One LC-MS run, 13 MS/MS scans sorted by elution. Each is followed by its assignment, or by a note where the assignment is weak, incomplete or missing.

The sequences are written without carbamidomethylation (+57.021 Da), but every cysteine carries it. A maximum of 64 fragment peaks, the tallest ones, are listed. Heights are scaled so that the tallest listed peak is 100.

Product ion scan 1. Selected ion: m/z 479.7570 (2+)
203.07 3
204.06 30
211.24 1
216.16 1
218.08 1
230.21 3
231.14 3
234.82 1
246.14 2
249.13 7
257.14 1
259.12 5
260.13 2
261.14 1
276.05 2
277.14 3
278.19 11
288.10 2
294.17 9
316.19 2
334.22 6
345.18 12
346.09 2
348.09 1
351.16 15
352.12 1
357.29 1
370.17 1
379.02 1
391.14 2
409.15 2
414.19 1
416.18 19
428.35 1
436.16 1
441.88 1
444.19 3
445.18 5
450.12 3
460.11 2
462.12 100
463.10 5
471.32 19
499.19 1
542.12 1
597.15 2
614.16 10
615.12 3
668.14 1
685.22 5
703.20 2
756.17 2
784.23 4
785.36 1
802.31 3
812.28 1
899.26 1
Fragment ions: y3 +AVR 345.18, y7 802.31, b5 614.16, b5-NH3 597.15, b5 isotope 615.12
Suggested sequence: RVNEDAVR - 99%
Calculated monoisotopic mass: 957.4992 Da; Protein: Putative HMP/thiamine-binding protein YkoF (ykoF, O34911); Species: Bacillus subtilis; Neutral mass: 957.499 Da; Residues whose order the peaks leave open: V2-D5, A6-R8

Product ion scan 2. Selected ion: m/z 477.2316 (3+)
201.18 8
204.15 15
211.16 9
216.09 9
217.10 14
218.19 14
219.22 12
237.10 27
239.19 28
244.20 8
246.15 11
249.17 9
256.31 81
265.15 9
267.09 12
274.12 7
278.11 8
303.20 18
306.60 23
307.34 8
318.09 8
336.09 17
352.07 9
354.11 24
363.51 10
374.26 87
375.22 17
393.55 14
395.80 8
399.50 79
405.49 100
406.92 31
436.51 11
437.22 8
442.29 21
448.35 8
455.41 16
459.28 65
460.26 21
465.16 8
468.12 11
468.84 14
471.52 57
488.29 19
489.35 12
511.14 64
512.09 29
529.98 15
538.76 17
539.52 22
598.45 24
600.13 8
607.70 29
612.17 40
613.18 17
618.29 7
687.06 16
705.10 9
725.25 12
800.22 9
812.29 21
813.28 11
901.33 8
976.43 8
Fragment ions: y2 +QR 303.20, y3 +A 374.26, y4 +H 511.14, y4++ 256.31, y5 +T 612.17, y6 +L 725.25, y6++ 363.51, y7 +S 812.29, y7++ 406.92, y8++ +Y 488.29, y9++ +T 538.76, y10+++ +H 405.49, b2 +SE 217.10, b3 +H 354.11, b5 +TY 618.29, b6 +S 705.10, b3-H2O 336.09, b5-H2O 600.13, p-H2O+++ 471.52, y3 isotope 375.22, y4 isotope 512.09, y5 isotope 613.18, y7 isotope 813.28
Suggested sequence: SEHTYSLTHAQR - 99%
Calculated monoisotopic mass: 1428.6746 Da; Protein: Plipastatin synthase subunit A (ppsA, P39845); Species: Bacillus subtilis; Neutral mass: 1428.673 Da; Residues whose order the peaks leave open: S1-E2, Q11-R12

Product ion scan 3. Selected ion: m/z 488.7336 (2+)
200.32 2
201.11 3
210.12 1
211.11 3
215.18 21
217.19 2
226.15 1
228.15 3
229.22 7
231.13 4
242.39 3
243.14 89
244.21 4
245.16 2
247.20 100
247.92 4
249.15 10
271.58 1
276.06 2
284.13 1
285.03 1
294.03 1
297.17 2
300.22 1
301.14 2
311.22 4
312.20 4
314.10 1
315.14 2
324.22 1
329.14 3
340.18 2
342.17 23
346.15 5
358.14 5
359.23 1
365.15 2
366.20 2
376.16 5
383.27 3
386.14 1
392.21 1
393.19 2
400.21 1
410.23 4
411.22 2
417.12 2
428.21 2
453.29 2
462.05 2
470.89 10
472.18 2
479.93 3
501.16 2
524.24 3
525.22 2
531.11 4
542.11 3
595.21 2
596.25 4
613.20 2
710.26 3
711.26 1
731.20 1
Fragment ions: y2 +TE 249.15, b2 +QV 228.15, b3 +T 329.14, y2-H2O 231.13, y3-H2O 346.15, y4-H2O 417.12, b2-NH3 211.11, b3-H2O 311.22, b3-NH3 312.20, b4-H2O 410.23, b5-H2O 524.24, b6-NH3 596.25, b7-H2O 710.26, a3 301.14
Suggested sequence: QVTVNADTE - 90%
Calculated monoisotopic mass: 975.4509 Da; Protein: Putative efflux system protein YvrP (yvrP, O35007); Species: Bacillus subtilis; Neutral mass: 975.453 Da; Residues whose order the peaks leave open: Q1-V2, V4-D7, T8-E9

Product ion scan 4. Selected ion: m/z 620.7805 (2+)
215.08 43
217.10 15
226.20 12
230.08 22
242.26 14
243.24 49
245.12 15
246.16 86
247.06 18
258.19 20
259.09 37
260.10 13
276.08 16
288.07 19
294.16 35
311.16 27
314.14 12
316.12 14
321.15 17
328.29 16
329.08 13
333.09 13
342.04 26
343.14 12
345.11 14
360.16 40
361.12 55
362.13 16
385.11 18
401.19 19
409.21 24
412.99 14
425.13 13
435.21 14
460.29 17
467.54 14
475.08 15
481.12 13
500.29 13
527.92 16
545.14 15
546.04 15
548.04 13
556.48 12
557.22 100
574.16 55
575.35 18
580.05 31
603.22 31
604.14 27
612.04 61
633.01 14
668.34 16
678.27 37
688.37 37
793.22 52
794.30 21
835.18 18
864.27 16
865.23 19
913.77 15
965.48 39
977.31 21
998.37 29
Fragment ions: y2 +VK 246.16, y3 +D 361.12, y4 +V 460.29, y6 +SM 678.27, y7 +D 793.22, y8 +A 864.27, y9 +T 965.48, y10++ +M[Oxidation] 557.22, b2 +QM[Oxidation] 276.08, b2-NH3 259.09, b5-H2O 545.14, b9-H2O 977.31, p-H2O++ 612.04, y3 isotope 362.13, y7 isotope 794.30
Suggested sequence: QM[Oxidation]TADSMVDVK - 99%
Calculated monoisotopic mass: 1239.5475 Da; Protein: Uncharacterized protein YcbJ (ycbJ, P42242); Species: Bacillus subtilis; Neutral mass: 1239.546 Da; Residues whose order the peaks leave open: S6-M7, V10-K11

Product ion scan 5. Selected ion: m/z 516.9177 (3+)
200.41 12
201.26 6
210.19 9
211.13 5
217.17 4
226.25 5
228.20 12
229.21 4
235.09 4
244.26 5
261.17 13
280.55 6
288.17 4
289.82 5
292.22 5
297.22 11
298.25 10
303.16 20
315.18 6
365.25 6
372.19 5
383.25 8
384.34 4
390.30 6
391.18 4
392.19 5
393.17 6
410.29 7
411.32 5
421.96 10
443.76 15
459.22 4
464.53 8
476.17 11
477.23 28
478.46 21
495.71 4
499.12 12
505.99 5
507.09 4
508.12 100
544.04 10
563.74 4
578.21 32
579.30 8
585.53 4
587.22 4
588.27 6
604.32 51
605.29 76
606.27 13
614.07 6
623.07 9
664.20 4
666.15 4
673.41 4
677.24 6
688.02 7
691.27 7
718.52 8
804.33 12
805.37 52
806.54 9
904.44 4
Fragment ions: y5++ 297.22, y9++ 544.04, b7++ or y7++ 421.96
Suggested sequence: AM[Oxidation]EDQDHIYAVIK - 80%
Neutral mass: 1547.731 Da

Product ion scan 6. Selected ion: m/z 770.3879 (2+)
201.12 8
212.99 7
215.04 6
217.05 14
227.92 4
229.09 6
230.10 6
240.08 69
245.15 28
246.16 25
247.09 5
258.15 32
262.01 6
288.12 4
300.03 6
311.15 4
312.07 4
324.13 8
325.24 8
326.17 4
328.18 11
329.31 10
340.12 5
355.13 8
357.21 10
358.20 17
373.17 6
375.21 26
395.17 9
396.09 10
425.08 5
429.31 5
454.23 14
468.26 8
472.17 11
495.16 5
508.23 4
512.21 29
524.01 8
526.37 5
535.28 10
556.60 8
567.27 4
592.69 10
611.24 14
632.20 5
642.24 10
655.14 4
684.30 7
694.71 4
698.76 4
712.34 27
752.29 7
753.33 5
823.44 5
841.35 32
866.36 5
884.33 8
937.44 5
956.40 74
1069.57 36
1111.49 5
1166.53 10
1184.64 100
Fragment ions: y6 632.20, y8 +DH 884.33, y10 +NI 1111.49, b2 +DE 245.15, b3 +L 358.20, b4 +A 429.31, y2-NH3 229.09, y8-H2O 866.36, b3-H2O 340.12, b5-NH3 526.37, a2 217.05
Suggested sequence: DELANIDHSIADVK - 90%
Calculated monoisotopic mass: 1538.7577 Da; Protein: Petrobactin-binding protein YclQ (yclQ, P94421); Species: Bacillus subtilis; Neutral mass: 1538.761 Da; Residues whose order the peaks leave open: D1-E2, N5-I6, D7-H8, S9-K14

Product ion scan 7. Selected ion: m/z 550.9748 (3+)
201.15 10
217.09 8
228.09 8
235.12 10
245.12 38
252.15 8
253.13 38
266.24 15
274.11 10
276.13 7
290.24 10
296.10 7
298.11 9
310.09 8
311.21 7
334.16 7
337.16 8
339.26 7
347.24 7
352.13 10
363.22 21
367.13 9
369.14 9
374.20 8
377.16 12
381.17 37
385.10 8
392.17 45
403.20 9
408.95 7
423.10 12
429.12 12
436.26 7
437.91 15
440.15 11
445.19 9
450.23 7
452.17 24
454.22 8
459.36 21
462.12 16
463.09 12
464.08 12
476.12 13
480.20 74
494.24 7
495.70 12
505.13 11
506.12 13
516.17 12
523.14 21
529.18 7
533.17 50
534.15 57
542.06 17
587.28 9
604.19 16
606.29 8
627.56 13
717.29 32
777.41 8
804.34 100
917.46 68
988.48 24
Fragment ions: y2 +VR 274.11, y6 777.41, y9++ +FAA 534.15, b2 +NL 228.09, b4 +NS 429.12, b8++ 437.91
Suggested sequence: NLNSRFAAFIDKVR - 55%
Neutral mass: 1649.903 Da

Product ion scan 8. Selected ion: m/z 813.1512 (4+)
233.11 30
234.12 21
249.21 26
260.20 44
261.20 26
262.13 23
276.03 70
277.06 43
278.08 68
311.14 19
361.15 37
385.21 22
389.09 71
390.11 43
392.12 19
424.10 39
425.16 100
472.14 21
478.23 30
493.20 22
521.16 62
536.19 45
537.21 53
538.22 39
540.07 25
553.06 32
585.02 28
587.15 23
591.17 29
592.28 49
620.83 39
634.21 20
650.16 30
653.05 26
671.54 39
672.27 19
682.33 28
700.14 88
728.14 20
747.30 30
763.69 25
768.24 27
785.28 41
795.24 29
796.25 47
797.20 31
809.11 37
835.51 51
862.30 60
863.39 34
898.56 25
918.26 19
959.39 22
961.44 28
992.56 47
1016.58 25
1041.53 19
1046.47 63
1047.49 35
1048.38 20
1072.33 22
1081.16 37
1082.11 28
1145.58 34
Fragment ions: y2 +LK 260.20, y3 +T 361.15, y4 +C 521.16, y5 +I 634.21, y10 1046.47, y11++ +H 592.28, y12++ +G 620.83, y15++ +DIT 785.28, y18++ +DTM 959.39, y19++ +D 1016.58, y20++ +E 1081.16, y21+++ +K 763.69, b2 +KF 276.03, b4 +SD 478.23, b5 +L 591.17, b8 +GVD 862.30, b9 +V 961.44, b16++ 898.56, b7 or y6 747.30, b8 isotope 863.39, y10 isotope 1047.49
Suggested sequence: KFSDLGVDVKEDDTMDITGHGAGNLICTLK - 99%
Calculated monoisotopic mass: 3248.5693 Da; Protein: Uncharacterized protein YqjE (yqjE, P54542); Species: Bacillus subtilis; Neutral mass: 3248.576 Da; Residues whose order the peaks leave open: K1-F2, S3-D4, G6-D8, D13-M15, I17-T18, G21-L25, L29-K30

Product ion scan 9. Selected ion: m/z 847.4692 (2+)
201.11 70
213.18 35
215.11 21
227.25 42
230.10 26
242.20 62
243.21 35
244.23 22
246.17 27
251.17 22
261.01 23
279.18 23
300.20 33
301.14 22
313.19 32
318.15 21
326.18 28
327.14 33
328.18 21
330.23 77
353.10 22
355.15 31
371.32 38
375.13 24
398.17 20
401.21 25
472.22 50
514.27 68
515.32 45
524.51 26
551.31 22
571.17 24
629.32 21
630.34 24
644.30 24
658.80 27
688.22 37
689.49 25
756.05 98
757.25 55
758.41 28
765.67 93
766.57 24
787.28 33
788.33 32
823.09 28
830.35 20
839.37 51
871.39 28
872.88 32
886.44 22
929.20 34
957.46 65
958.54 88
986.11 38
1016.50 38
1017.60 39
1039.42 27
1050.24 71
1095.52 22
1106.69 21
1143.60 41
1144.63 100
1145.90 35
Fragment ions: y3 +LLR 401.21, y4 +I 514.27, y5 +D 629.32, y8 +SLQ 957.46, y9 +W 1143.60, b2 +KT 230.10, b5 +ASY 551.31
Suggested sequence: KTASYWSLQDILLR - 99%
Calculated monoisotopic mass: 1692.9199 Da; Protein: Asparagine synthetase [glutamine-hydrolyzing] 2 (asnH, P42113); Species: Bacillus subtilis; Neutral mass: 1692.924 Da; Residues whose order the peaks leave open: K1-T2, A3-Y5, S7-Q9, L12-R14

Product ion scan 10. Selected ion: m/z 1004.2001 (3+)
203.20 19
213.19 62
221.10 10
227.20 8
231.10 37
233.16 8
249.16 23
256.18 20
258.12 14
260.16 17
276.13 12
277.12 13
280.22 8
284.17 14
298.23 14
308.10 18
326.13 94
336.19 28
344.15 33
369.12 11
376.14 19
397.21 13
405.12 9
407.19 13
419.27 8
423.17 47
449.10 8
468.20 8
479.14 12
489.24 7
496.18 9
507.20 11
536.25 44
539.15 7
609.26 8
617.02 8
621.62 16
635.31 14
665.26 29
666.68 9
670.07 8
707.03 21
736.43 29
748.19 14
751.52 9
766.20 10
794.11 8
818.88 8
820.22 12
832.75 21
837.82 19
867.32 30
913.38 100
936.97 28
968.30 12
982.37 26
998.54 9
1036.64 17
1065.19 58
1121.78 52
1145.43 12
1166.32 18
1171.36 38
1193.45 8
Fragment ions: y2 +IK 260.16, y3 +F 407.19, y4 +E 536.25, y5 +V 635.31, y10 1193.45, y17++ 968.30, y18++ +H 1036.64, y19++ +G 1065.19, y20++ +L 1121.78, y20+++ 748.19, y21++ +V 1171.36, y22+++ +L 818.88, y25+++ +PEG 913.38, y26+++ +A 936.97, b2 +TT 203.20, b3-H2O 256.18, p-H2O+++ 998.54
Suggested sequence: TTAPEGLVLGHEITGEVIETGRDVEFIK - 90%
Calculated monoisotopic mass: 3009.5659 Da; Protein: Glutathione-independent formaldehyde dehydrogenase (yycR, Q45604); Species: Bacillus subtilis; Neutral mass: 3009.578 Da; Residues whose order the peaks leave open: P4-G6, E12-I18, E19-D23, I27-K28

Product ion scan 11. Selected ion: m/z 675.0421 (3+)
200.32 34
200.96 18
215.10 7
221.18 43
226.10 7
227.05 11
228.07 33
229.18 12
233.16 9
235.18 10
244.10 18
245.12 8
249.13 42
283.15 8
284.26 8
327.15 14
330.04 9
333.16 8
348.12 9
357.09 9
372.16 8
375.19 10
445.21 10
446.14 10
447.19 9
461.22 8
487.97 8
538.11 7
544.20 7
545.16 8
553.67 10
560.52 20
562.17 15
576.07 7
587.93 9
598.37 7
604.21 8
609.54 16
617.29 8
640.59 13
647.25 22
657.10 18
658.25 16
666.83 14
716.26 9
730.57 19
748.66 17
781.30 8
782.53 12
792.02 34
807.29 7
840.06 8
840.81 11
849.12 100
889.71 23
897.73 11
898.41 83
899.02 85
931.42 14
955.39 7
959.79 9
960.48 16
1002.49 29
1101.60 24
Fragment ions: y9++ 553.67, y11++ +NI 666.83, y11+++ 445.21, y12++ +Y 748.66, y13++ +S 792.02, y14++ +N 849.12, y15++ +V 898.41, y16++ +I 955.39, b2 +NI 228.07, b3 +V 327.15, b4++ +N 221.18, b14-H2O++ 781.30, a2 200.32
Suggested sequence: NIVNSYNITNILGYLRR - 99%
Calculated monoisotopic mass: 2022.1011 Da; Protein: Resolvase homolog YokA (yokA, O32006); Species: Bacillus subtilis; Neutral mass: 2022.104 Da; Residues whose order the peaks leave open: N7-I8, T9-R17

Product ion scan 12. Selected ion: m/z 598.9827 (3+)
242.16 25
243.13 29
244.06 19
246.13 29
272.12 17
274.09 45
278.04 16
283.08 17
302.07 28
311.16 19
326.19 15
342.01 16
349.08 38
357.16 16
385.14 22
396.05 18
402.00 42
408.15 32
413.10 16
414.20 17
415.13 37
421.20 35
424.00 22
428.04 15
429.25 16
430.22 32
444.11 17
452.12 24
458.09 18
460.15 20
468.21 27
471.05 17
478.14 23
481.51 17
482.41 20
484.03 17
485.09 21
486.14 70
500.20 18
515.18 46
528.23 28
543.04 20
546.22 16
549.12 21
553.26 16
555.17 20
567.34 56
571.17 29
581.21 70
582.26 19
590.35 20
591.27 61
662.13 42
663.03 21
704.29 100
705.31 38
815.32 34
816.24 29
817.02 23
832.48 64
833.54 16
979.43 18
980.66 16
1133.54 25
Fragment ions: y2 +MK 278.04, y3 +A 349.08, y4 +E 478.14, y5 +L 591.27, y6 +L 704.29, y7 +Q 832.48, y8 +F 979.43, y10 +PG 1133.54, y10++ 567.34, b2 +IQ 242.16, b3 +C 402.00, b4 +L 515.18, b5 +F 662.13, b8++ +PGF 482.41, b9++ +Q 546.22, y4-H2O 460.15, b3-NH3 385.14, b5 isotope 663.03, y6 isotope 705.31, y7 isotope 833.54
Suggested sequence: IQCLFPGFQLLEAMK - 99%
Calculated monoisotopic mass: 1793.9208 Da; Protein: Protein-arginine kinase (mcsB, P37570); Species: Bacillus subtilis; Neutral mass: 1793.926 Da; Residues whose order the peaks leave open: I1-Q2, P6-G7, M14-K15

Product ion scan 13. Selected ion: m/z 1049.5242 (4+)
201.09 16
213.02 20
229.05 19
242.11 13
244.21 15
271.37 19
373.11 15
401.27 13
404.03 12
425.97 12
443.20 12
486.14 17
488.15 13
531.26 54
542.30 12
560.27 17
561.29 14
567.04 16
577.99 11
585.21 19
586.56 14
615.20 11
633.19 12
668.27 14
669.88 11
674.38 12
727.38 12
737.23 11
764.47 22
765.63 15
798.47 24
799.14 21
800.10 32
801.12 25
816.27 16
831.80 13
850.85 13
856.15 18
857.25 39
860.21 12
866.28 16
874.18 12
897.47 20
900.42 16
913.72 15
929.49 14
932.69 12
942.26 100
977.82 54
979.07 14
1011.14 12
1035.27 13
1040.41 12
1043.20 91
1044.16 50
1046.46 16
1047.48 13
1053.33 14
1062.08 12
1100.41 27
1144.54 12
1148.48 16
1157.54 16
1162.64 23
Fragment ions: y3 +TKR 404.03, y5 +GV 560.27, y7 +HT 798.47, y8 +V 897.47, y14++ 764.47, y15++ +A 800.10, y16++ +N 857.25, y19++ +AGI 977.82, y20++ +M 1043.20, b2 +VL 213.02, b5 +GTD 486.14, b6 +V 585.21, y5-H2O 542.30, a3 242.11, y18++ or b18++ 942.26
Suggested sequence: VLGTDVSETLM[Oxidation]VGDNYATDIMAGINAGMDTLLVHTGVTKR - 85%
Calculated monoisotopic mass: 4194.0647 Da; Protein: 5'-nucleotidase YutF (yutF, O32125); Species: Bacillus subtilis; Neutral mass: 4194.068 Da; Residues whose order the peaks leave open: V1-L2, G3-D5, S7-I20, A22-I24, G27-L32, H34-T35, G36-V37, T38-R40

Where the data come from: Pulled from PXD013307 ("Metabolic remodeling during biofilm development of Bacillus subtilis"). The sample material stems from Bacillus subtilis subsp. subtilis NCIB 3610 = ATCC 6051 = DSM 10. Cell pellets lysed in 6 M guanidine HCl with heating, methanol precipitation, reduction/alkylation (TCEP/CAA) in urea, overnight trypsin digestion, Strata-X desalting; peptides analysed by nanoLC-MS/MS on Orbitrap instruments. Experimental condition: strain: NCIB 3610; material: pellicle biofilm cells; time: 32 h. The digesting enzyme was trypsin. Frag. method: HCD. The fragment scans are low resolution (about ±0.5 m/z).